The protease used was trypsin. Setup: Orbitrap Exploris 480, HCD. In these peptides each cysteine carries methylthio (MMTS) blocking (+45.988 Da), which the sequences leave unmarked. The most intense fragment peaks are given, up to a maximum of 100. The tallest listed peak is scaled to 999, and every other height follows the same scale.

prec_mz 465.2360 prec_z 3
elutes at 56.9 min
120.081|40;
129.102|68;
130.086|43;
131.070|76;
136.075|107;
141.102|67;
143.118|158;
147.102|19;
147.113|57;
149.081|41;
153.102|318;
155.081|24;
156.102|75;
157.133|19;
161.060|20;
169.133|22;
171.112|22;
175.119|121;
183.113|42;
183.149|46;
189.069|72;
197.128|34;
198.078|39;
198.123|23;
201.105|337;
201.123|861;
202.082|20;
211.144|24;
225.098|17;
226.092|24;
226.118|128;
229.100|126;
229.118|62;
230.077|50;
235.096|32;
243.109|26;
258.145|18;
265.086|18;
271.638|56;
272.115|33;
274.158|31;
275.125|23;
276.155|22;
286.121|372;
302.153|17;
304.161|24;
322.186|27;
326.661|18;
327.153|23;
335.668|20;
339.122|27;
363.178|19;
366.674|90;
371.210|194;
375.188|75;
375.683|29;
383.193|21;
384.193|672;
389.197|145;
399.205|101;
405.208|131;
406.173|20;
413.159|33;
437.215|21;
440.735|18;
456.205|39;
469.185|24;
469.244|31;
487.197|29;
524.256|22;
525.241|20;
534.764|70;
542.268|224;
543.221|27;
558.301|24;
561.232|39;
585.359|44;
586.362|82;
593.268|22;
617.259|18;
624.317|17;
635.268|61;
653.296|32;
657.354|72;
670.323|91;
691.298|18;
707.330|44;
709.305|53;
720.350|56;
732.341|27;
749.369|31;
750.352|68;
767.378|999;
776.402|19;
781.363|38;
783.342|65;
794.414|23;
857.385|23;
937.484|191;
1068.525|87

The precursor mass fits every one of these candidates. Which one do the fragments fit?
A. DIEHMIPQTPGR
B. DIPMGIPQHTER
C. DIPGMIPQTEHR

Option B: DIPMGIPQHTER.

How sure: 0.90
Peak assignments: 767.378 [y6]; 201.123 [a2]; 384.193 [y6++]; 286.121 [PMG internal]; 201.105 [PM-CO internal]; 542.268 [y4]; 937.484 [y8]; 143.118 [GI-CO internal]; 389.197 [y10+++]; 405.208 [y3]; 226.118 [PQ internal]; 229.100 [PM internal]; 175.119 [y1]; 399.205 [IPMG internal]; 670.323 [y5]; 1068.525 [y9]; 375.188 [y6-H2O++]; 189.069 [MG internal]; 534.764 [y9++]; 750.352 [y6-NH3]; 229.118 [b2]; 271.638 [y4++]; 183.149 [IP-CO internal]; 653.296 [y5-NH3]; 469.244 [y8++]; 749.369 [y6-H2O]; 375.683 [y6-NH3++]; 211.144 [IP internal]; 304.161 [y2]; 327.153 [y5-NH3++]; 198.123 [PQ-CO internal]; 593.268 [PQHTE internal]; 171.112 [GI internal]; 524.256 [y4-H2O]; 525.241 [y4-NH3]; 335.668 [y5++]; 363.178 [PQH internal]; 440.735 [y7++]; 326.661 [y5-H2O++]; 624.317 [PMGIPQ internal]; 302.153 [MGI internal]